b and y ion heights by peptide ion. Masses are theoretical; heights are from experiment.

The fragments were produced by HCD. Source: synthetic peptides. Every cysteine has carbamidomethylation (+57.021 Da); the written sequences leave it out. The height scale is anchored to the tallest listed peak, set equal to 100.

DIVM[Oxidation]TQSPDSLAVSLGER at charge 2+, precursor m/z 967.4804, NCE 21
pico 175.1190 intens. 7.6 (y1)
pico 229.1183 intens. 7.9 (b2)
pico 304.1616 intens. 4.7 (y2)
pico 328.1867 intens. 12.3 (b3)
pico 361.1830 intens. 38.1 (y3)
pico 474.2671 intens. 14.5 (y4)
pico 475.2221 intens. 35.4 (b4)
pico 561.2991 intens. 93.9 (y5)
pico 576.2698 intens. 20.5 (b5)
pico 660.3675 intens. 21.7 (y6)
pico 704.3284 intens. 30.3 (b6)
pico 730.3730 intens. 1.4 (y14++)
pico 731.4046 intens. 29.2 (y7)
pico 791.3604 intens. 54.2 (b7)
pico 803.8907 intens. 45.6 (y15++)
pico 853.4249 intens. 51.4 (y16++)
pico 909.9669 intens. 2.0 (y17++)
pico 931.5208 intens. 8.6 (y9)
pico 1003.4401 intens. 2.9 (b9)
pico 1090.4722 intens. 2.9 (b10)
pico 1143.6005 intens. 100.0 (y11)
pico 1203.5562 intens. 10.3 (b11)
pico 1230.6324 intens. 83.8 (y12)
pico 1274.5933 intens. 11.9 (b12)
pico 1358.6910 intens. 23.4 (y13)
pico 1373.6617 intens. 35.2 (b13)
pico 1459.7388 intens. 29.1 (y14)
pico 1573.7778 intens. 6.8 (b15)
pico 1606.7742 intens. 9.5 (y15)
pico 1759.8418 intens. 2.0 (b17)

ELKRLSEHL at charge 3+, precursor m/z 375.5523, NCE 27
pico 132.1019 intens. 83.8 (y1)
pico 269.1608 intens. 32.3 (y2)
pico 377.7140 intens. 56.4 (y6++)
pico 398.2034 intens. 5.5 (y3)
pico 428.7480 intens. 6.8 (b7++)
pico 441.7614 intens. 100.0 (y7++)
pico 485.2354 intens. 23.0 (y4)
pico 497.2774 intens. 58.7 (b8++)
pico 498.3035 intens. 27.9 (y8++)
pico 598.3195 intens. 11.1 (y5)
pico 727.4461 intens. 6.4 (b6)
pico 856.4887 intens. 5.0 (b7)

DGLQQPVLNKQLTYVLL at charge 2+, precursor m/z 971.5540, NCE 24
pico 132.1019 intens. 1.5 (y1)
pico 245.1860 intens. 26.5 (y2)
pico 286.1397 intens. 17.6 (b3)
pico 344.2544 intens. 7.3 (y3)
pico 414.1983 intens. 28.9 (b4)
pico 507.3177 intens. 7.6 (y4)
pico 542.2569 intens. 58.6 (b5)
pico 608.3654 intens. 4.5 (y5)
pico 611.3329 intens. 3.9 (b11++)
pico 667.8750 intens. 10.1 (b12++)
pico 718.3988 intens. 31.5 (b13++)
pico 738.3781 intens. 15.0 (b7)
pico 764.9585 intens. 1.7 (y13++)
pico 799.9305 intens. 74.2 (b14++)
pico 828.9878 intens. 2.6 (y14++)
pico 849.4647 intens. 100.0 (b15++)
pico 851.4622 intens. 17.0 (b8)
pico 906.0067 intens. 34.3 (b16++)
pico 965.5051 intens. 7.6 (b9)
pico 977.6030 intens. 2.4 (y8)
pico 1091.6459 intens. 4.9 (y9)
pico 1093.6000 intens. 2.1 (b10)
pico 1204.7300 intens. 3.5 (y10)
pico 1221.6586 intens. 3.9 (b11)
pico 1334.7427 intens. 8.8 (b12)
pico 1400.8512 intens. 13.3 (y12)
pico 1435.7904 intens. 3.5 (b13)

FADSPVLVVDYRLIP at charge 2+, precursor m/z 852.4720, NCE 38
pico 116.0706 intens. 16.3 (y1)
pico 219.1128 intens. 35.2 (b2)
pico 229.1547 intens. 2.1 (y2)
pico 334.1397 intens. 32.5 (b3)
pico 421.1718 intens. 12.0 (b4)
pico 498.3398 intens. 6.6 (y4)
pico 518.2245 intens. 5.7 (b5)
pico 617.2930 intens. 3.4 (b6)
pico 661.4032 intens. 100.0 (y5)
pico 730.3770 intens. 2.6 (b7)
pico 743.4192 intens. 2.2 (y13++)
pico 776.4301 intens. 15.9 (y6)
pico 829.4454 intens. 1.3 (b8)
pico 875.4985 intens. 30.2 (y7)
pico 974.5670 intens. 37.1 (y8)
pico 1087.6510 intens. 40.4 (y9)
pico 1186.7194 intens. 14.4 (y10)
pico 1283.7722 intens. 37.3 (y11)
pico 1362.7052 intens. 3.3 (b12)
pico 1370.8042 intens. 7.4 (y12)
pico 1485.8312 intens. 5.1 (y13)